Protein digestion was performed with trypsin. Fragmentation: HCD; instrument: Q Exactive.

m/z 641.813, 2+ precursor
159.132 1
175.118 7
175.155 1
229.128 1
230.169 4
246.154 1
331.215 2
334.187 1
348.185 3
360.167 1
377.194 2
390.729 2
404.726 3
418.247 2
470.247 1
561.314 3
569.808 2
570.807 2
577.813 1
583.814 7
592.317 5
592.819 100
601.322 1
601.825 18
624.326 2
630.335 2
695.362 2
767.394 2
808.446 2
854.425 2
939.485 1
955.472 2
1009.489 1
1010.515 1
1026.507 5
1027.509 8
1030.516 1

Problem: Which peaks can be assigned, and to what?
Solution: 175.12 y1, 246.15 y2, 377.19 y3, 561.31 y5, 331.22 b1, 418.25 b2, 229.13 y2-NH3, 360.17 y3-NH3, 630.34 y6-H3PO4, 767.39 y7-H3PO4, 854.43 y8-H3PO4, 624.33 b4-H3PO4, 695.36 b5-H3PO4, 348.19 b5-H3PO4^2+, 808.45 b6-H3PO4, 404.73 b6-H3PO4^2+, 939.49 b7-H3PO4, 470.25 b7-H3PO4^2+, 1010.52 b8-H3PO4, 592.82 prec-H3PO4^2+, 230.17 whole tag

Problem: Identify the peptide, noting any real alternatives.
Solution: [TMT6plex]-TSHS[Phospho]AIMAR [0.99]

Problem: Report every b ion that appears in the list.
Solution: b1 and b2.

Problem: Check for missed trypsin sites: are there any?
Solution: There are none.

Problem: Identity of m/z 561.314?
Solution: The ion y5 accounts for m/z 561.314: the last 5 residues (AIMAR), charge 1+.